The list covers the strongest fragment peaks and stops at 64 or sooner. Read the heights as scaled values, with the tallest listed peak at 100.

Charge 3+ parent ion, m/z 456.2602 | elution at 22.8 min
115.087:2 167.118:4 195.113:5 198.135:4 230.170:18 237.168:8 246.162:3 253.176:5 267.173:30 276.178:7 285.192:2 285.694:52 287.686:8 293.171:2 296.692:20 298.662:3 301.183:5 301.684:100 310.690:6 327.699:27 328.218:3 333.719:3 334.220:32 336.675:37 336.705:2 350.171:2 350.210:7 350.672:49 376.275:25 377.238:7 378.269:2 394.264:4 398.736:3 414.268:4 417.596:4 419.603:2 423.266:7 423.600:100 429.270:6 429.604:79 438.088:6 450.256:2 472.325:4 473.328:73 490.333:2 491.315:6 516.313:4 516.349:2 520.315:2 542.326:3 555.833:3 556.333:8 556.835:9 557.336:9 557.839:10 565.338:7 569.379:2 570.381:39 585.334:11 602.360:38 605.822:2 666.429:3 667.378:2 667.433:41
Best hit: (tmt)-FRS(ph)PPPK(tmt) - 0.99
Chemical formula: C55[13C]8H102N13[15N]2O16P
Matched intensity: 65%
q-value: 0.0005
Protein: choline-phosphate cytidylyltransferase (pcyt1bb, A0A0R4IKK6)
Taxon: Danio rerio
Assigned peaks: {"internal-PP-CO": 167.118, "internal-PP": 195.113, "whole tag": 230.170, "y2²⁺": 237.168, "b2²⁺": 267.173, "y3²⁺": 285.694, "b3-H3PO4²⁺": 301.684, "y4²⁺": 334.220, "b4-H3PO4²⁺": 350.210, "b3²⁺": 350.672, "y1": 376.275, "b1": 377.238, "b5-H3PO4²⁺": 398.736, "prec-H3PO4³⁺": 423.600, "prec-H2O³⁺": 450.256, "y2": 473.328, "b2-NH3": 516.313, "y3": 570.381, "b3-H3PO4": 602.360, "y4": 667.433}

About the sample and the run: The biological source of the sample is Danio rerio. Recorded for this sample: material: liver; extract: IMAC phosphopeptide enrichment; tmt mix: wild type and elovl6 knockout livers. Enzyme: trypsin. Peptides were fragmented with HCD and the spectra were recorded on Q Exactive Plus.